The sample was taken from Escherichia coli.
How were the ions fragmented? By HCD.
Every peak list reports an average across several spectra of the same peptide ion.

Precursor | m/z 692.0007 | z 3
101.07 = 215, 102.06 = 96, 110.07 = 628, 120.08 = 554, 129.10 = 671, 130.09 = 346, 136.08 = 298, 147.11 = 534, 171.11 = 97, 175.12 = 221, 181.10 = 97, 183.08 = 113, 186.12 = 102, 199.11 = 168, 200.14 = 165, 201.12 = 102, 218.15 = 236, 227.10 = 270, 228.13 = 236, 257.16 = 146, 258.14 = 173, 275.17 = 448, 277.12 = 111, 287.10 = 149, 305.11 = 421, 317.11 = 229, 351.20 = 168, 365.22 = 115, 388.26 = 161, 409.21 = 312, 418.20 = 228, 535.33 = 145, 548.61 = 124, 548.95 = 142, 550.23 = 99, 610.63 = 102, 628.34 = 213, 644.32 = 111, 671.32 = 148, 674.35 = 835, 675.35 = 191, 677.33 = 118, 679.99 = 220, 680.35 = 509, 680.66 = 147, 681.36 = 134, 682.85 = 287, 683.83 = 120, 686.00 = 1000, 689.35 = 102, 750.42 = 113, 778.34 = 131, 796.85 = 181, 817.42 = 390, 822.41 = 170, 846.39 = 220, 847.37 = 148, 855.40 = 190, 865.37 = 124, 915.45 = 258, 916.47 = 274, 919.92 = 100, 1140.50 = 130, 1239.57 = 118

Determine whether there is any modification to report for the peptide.
Yes, the peptide bears acetylation on T2.

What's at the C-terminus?
K = lysine.

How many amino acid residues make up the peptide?
Residue count: 18.

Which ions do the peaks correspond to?
precursor-H2O+++ = 686.00 | y1-H2O = 129.10 | immonium H = 110.07 | immonium F = 120.08 | y1 = 147.11 | y7 = 817.42 | y1-NH3 = 130.09 | y7++ = 409.21 | b2-H2O = 227.10 | y16++ = 915.45 | internal QV = 228.13 | y2 = 218.15 | b15-H2O++ = 846.39 | immonium Q = 101.07 | b14-H2O++ = 796.85 | y14++ = 822.41 | y2-H2O = 200.14 | b7-H2O = 778.34 | b10-H2O = 1140.50 | b8-H2O = 865.37 | b11-H2O = 1239.57 | y3 = 365.22 | y16+++ = 610.63 | y2-NH3 = 201.12 | b16-H2O++ = 919.92 | b5-H2O = 550.23 | immonium E = 102.06

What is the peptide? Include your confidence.
- TT[+42.0106]GEHEVSFQVHSEVFAK [firm]